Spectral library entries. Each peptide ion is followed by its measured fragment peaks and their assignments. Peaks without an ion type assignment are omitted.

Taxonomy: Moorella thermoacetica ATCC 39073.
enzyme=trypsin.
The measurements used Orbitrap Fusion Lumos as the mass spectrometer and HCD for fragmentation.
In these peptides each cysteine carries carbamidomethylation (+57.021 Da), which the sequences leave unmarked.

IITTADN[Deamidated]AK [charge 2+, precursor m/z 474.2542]
129.103 26 y1-H2O
130.087 16 y1-NH3
147.113 26 y1
185.092 5 internal TT-H2O
187.071 5 internal AD
199.181 83 a2
200.140 4 y2-H2O
201.124 41 y2-NH3
203.103 7 internal TT
215.139 4 internal IT
218.150 25 y2
227.176 16 b2
302.098 7 internal ADN[Deamidated]
333.177 13 y3
389.168 4 internal TTAD
403.146 5 internal TADN[Deamidated]
448.203 10 y4
519.242 20 y5
703.327 7 y7-H2O
721.337 100 y7
816.404 5 y8-H2O
834.415 18 y8
Confidence: very high

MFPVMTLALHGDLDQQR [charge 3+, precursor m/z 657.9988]
110.072 28 immonium H
120.081 100 immonium F
175.119 44 y1
251.122 69 a2
431.237 30 y3
484.728 27 y8²⁺
565.293 25 y15³⁺
683.851 32 y12²⁺
749.379 94 y13²⁺
798.906 53 y14²⁺
831.394 59 y7
847.444 51 y15²⁺
968.453 63 y8
1081.536 24 y9
1152.570 29 y10
Confidence: very high